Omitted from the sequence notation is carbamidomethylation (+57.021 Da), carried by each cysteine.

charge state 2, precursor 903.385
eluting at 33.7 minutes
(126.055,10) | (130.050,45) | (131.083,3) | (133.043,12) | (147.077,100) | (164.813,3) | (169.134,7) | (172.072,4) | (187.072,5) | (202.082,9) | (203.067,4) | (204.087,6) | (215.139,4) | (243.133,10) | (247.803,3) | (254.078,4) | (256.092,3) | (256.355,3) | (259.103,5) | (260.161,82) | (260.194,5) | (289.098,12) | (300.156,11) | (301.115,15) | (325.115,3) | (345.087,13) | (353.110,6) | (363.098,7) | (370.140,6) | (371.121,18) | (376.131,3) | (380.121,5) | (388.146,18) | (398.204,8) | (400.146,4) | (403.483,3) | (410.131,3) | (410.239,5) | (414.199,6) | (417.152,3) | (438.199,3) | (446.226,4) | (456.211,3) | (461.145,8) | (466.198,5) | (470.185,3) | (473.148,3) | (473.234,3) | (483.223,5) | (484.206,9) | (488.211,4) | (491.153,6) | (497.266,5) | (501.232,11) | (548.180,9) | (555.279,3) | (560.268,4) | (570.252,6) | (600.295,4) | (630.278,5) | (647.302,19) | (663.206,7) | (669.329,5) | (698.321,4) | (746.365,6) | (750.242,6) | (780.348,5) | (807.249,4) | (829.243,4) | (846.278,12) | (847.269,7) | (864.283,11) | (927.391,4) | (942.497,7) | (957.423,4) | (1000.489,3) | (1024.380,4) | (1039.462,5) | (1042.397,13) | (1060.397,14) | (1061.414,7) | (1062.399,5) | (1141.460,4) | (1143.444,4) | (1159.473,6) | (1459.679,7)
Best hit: DSCQGDSGGPVVSNGELQ, probability 99%
Elemental formula: C70H112N22O32S
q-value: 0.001
Neutral mass: 1804.755 Da
Peptide ends: one end was not made by the enzyme
Residues whose order the peaks leave open: D1-S2, P10-V11, G15-E16
Marked peaks: y1 +Q 147.08 | y2 +L 260.16 | y4 +GE 446.23 | y5 +N 560.27 | y6 +S 647.30 | y7 +V 746.37 | y9 +PV 942.50 | b2 +DS 203.07 | b3 +C 363.10 | b4 +Q 491.15 | b5 +G 548.18 | b6 +D 663.21 | b7 +S 750.24 | b9 +GG 864.28 | b11 +PV 1060.40 | b12 +V 1159.47 | y1-NH3 130.05 | y2-NH3 243.13 | y6-NH3 630.28 | b3-H2O 345.09 | b4-H2O 473.15 | b9-H2O 846.28 | b11-H2O 1042.40 | b12-H2O 1141.46 | int NG 172.07 | int GE 187.07 | int SN 202.08 | int SNG 259.10 | int CQ 289.10 | int GEL 300.16 | int QGD 301.12 | int SCQ 376.13 | int QGDS 388.15 | int NGEL 414.20 | int CQGD 461.15 | imm C(cam) 133.04

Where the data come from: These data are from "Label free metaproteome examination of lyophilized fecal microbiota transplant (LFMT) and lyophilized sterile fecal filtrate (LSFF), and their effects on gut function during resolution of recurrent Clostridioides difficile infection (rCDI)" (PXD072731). Taxon: Homo sapiens. Proteins were proteolysed with trypsin. Instrument: Orbitrap Exploris 480, HCD.